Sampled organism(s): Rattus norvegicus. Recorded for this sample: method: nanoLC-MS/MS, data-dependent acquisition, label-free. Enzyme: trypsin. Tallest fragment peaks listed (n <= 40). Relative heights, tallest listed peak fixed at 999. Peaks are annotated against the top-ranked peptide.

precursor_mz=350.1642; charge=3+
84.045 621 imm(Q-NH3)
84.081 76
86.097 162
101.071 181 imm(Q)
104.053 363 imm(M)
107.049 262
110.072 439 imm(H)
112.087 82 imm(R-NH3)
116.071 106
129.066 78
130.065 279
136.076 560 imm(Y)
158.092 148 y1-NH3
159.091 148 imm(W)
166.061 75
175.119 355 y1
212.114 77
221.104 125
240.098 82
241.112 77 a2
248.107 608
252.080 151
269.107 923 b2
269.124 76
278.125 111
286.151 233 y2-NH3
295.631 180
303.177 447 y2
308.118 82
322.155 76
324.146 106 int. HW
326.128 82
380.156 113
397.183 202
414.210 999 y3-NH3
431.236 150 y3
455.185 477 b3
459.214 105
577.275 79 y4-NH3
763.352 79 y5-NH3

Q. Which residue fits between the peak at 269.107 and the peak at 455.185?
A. The difference is 186.078, which corresponds to tryptophan (W), residue mass 186.079.

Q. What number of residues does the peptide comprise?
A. Its length is 7 residues.

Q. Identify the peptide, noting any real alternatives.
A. MHWYQQR [99%]